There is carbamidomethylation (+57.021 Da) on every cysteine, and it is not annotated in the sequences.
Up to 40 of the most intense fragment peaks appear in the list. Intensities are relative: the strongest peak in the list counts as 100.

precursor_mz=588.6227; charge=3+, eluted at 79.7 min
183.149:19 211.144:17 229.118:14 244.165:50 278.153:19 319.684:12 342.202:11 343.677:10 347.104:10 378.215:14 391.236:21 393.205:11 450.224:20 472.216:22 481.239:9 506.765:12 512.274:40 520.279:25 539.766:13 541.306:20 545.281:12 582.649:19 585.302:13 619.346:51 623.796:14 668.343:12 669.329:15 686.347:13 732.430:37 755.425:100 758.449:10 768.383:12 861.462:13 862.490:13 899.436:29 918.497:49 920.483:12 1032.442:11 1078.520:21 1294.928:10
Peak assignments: 278.153 is y2, 391.236 is y3, 520.279 is y4, 619.346 is y5, 732.430 is y6, 918.497 is y8, 1078.520 is y9, 539.766 is y9 2+, 472.216 is b4, 585.302 is b5, 686.347 is b6, 343.677 is b6 2+, 1032.442 is b9, 668.343 is b6-H2O, 229.118 is DL internal, 342.202 is EIV internal, 347.104 is CGE internal
Possible identities:
  NKNDLTCGEIVELMK: 0.99
Modified residues: only the fixed ones
Elemental formula: C73H126N20O26S2
Intensity explained: 42%
Bonds covered: 9 of 14
Protein's organism: Cricetulus griseus
Neutral mass: 1762.846 Da

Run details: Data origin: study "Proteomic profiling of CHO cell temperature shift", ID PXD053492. The sample originates from Cricetulus griseus. Recorded for this sample: strain: CHO-K1 (monoclonal antibody producing); material: cells; medium: SFM-II; treatment: 37 °C (no shift). Cleaved with trypsin. Spectra from Orbitrap Eclipse, fragmentation method HCD.